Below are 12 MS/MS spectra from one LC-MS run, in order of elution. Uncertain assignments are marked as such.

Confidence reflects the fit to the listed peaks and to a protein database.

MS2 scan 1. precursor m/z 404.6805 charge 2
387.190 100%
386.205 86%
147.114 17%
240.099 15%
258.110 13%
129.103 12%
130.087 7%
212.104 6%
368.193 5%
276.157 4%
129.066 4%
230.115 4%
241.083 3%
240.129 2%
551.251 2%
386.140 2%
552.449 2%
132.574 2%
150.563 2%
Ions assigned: -
Peptide candidates: no confident match

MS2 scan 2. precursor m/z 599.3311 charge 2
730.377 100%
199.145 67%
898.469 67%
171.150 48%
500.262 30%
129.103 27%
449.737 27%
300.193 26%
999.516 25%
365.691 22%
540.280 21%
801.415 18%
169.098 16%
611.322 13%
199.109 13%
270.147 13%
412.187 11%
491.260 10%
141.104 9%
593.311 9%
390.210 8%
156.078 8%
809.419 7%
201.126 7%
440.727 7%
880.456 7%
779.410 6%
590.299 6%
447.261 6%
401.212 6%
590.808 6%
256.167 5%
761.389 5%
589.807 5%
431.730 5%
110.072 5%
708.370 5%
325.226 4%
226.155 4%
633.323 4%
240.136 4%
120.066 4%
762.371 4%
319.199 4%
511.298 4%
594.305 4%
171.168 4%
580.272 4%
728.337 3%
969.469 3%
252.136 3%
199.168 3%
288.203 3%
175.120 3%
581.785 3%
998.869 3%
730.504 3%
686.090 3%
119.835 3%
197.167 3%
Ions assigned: -
Peptide candidates: unknown

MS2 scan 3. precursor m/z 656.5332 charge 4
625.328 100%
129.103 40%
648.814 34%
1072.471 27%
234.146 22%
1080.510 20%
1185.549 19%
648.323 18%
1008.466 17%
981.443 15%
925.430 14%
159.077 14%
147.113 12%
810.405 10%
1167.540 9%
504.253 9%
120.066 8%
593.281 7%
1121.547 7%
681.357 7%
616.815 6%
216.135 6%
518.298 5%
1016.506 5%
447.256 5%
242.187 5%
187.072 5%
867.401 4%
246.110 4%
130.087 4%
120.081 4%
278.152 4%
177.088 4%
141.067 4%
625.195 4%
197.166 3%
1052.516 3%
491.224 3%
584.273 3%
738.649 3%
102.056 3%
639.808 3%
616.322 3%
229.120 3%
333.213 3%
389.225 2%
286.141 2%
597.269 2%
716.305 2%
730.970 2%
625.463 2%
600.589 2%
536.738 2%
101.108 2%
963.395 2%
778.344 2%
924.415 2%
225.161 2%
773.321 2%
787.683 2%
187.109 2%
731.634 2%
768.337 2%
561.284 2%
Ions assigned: -
Peptide candidates: no reliable match

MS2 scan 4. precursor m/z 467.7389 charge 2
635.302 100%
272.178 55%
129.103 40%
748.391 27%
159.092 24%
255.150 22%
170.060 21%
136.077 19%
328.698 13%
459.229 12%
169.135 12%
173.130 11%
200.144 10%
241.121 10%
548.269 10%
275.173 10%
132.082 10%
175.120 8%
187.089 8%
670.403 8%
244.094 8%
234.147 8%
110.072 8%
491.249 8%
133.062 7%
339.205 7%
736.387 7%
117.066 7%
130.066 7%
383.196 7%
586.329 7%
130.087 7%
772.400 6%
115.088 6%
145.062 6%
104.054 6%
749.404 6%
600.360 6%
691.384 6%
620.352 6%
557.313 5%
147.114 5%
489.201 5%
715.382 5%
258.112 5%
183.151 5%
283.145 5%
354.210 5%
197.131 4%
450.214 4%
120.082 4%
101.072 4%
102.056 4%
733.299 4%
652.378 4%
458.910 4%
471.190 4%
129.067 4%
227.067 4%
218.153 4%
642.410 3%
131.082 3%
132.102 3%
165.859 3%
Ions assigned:
147.11 y1
218.15 y2
275.17 y3
491.25 y5
548.27 y6
635.30 y7
748.39 y8
129.10 y1-18
130.09 y1-17
272.18 a2
459.23 prec-17^2
258.11 int EGA
102.06 imm E
159.09 imm W
Peptide candidates:
- WISGSEGAK: 98%

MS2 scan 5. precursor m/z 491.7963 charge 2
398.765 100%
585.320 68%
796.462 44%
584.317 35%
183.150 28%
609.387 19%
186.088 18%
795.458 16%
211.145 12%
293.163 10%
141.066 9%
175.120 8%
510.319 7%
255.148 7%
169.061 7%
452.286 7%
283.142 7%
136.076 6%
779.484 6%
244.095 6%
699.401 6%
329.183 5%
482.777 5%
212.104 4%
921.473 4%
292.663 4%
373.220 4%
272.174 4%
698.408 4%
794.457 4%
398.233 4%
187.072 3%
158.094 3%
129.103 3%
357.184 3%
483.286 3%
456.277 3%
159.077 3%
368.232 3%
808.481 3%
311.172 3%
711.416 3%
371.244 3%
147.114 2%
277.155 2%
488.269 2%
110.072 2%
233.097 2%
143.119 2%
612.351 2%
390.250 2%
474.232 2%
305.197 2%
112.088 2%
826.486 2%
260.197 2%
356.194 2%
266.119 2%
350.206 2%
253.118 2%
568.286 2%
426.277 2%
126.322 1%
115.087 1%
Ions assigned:
175.12 y1
272.17 y2
371.24 y3
398.77 y7^2
456.28 y8^2
187.07 b2
244.10 b3
357.18 b4
612.35 b6
711.42 b7
808.48 b8
158.09 y1-17
255.15 y2-17
510.32 y4-17
609.39 y5-17
305.20 y5-17^2
779.48 y7-17
390.25 y7-17^2
169.06 b2-18
159.08 a2
329.18 a4
483.29 prec-17^2
112.09 imm R-17
Peptide candidates:
- ADGIVRVPR: 90%
Likely also present: ANPLPNPTR, 2+, precursor 490.27. Ions: b2 186.09, b3 283.14, y3 373.22, y5 584.32, y7 794.46

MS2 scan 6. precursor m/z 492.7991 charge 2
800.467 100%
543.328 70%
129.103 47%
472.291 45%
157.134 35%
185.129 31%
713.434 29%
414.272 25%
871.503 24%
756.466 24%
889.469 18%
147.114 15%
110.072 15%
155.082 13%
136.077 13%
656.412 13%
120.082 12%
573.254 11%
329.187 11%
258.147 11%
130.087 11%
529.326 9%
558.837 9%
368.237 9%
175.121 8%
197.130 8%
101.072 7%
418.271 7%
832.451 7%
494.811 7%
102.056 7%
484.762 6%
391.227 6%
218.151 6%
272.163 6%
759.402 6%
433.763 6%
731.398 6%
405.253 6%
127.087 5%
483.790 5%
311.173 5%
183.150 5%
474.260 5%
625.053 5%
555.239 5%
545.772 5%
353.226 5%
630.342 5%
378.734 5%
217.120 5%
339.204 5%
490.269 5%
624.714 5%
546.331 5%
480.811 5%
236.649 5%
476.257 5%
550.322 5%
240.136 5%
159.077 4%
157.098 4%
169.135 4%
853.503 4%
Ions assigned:
175.12 y1
472.29 y4
543.33 y5
656.41 y6
713.43 y7
800.47 y8
871.50 y9
185.13 b2
272.16 b3
329.19 b4
853.50 y9-18
311.17 b4-18
157.13 a2
483.79 prec-18^2
159.08 int AS
169.14 int PV-28
197.13 int PV
240.14 int SGI-18
258.15 int SGI
339.20 int GIAP
Peptide candidates:
- LASGIAPVTR: 99%

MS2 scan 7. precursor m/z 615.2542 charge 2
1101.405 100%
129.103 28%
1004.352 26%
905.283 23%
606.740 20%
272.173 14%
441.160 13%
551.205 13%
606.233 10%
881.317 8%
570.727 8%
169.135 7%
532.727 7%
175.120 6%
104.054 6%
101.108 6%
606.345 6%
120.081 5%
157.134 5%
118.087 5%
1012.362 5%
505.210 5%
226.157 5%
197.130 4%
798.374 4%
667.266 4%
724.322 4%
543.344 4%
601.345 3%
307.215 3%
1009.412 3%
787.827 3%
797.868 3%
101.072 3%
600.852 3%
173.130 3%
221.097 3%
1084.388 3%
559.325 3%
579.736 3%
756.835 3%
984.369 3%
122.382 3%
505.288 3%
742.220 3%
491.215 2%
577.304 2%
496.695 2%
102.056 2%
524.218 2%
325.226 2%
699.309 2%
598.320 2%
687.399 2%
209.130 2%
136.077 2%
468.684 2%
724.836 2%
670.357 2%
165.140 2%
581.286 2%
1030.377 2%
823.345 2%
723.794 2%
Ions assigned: -
Peptide candidates: not identified

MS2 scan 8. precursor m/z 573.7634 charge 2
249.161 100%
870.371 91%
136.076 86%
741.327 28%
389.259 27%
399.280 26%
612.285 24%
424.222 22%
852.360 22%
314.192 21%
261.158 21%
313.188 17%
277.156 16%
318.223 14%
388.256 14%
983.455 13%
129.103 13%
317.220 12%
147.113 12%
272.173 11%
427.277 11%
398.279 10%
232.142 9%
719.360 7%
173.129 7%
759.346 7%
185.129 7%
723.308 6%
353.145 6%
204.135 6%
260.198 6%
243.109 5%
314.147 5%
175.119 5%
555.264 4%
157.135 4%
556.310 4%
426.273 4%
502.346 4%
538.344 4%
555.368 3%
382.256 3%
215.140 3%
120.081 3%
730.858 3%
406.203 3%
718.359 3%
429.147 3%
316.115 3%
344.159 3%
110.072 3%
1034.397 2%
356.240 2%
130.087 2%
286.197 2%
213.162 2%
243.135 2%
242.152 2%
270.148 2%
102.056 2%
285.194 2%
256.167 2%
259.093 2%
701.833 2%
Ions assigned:
147.11 y1
204.14 y2
261.16 y3
424.22 y4
555.26 y5
612.29 y6
741.33 y7
870.37 y8
983.46 y9
277.16 b2
406.20 b3
723.31 b6
129.10 y1-18
130.09 y1-17
852.36 y8-18
249.16 a2
215.14 int IE-28
243.14 int IE
259.09 int EE
316.12 int EEG
102.06 imm E
136.08 imm Y
Peptide candidates:
- YIEEGMYGGK: 99%

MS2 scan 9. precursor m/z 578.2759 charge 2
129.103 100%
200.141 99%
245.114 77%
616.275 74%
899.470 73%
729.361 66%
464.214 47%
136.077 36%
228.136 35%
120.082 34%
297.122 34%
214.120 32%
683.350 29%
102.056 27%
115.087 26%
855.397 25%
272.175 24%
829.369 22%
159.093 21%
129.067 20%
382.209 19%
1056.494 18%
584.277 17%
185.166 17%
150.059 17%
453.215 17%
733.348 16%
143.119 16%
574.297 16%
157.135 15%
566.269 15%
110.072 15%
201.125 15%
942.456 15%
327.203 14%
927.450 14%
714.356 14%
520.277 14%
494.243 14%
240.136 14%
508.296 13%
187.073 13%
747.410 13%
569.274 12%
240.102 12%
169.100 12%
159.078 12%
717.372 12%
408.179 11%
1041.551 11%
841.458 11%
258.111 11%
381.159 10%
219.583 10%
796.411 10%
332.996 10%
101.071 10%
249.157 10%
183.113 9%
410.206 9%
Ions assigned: -
Peptide candidates: none found

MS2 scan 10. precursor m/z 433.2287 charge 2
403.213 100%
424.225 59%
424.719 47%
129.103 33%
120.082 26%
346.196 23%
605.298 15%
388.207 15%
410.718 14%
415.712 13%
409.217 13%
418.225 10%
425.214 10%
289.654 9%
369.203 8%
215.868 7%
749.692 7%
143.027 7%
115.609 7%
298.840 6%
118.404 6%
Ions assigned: -
Peptide candidates: no confident match

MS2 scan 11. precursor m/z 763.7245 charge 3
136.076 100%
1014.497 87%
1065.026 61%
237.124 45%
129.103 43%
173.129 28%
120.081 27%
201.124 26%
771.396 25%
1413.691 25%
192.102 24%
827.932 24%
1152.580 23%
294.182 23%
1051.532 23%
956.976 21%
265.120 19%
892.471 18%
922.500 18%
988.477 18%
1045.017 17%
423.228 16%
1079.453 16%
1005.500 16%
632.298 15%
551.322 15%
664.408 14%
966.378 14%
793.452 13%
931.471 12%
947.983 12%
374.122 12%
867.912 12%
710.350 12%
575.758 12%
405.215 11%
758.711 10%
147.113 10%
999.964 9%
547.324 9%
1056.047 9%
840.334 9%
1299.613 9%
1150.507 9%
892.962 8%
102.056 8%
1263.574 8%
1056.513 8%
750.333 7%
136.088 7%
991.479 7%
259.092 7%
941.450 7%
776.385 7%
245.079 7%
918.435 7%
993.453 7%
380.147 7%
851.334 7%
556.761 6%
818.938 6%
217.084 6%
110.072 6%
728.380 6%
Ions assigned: -
Peptide candidates: no reliable match

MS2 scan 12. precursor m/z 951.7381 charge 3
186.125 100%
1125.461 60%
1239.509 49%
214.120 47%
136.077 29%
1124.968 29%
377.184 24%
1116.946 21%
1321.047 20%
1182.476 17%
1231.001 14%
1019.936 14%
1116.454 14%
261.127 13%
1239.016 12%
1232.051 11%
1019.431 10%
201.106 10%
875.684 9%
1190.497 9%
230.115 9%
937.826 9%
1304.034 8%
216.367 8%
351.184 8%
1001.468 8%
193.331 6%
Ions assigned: -
Peptide candidates: no peptide assigned

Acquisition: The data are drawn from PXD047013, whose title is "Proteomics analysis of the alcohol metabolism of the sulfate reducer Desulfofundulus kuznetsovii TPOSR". Species sampled: Desulfofundulus sp. TPOSR. Sample details: strain: TPOSR (DSM 110707); genome: GCF_011393055.1; material: cells; time: mid-exponential phase. The sample was digested using trypsin. The instrument was Orbitrap Exploris 480, and the fragmentation method was HCD.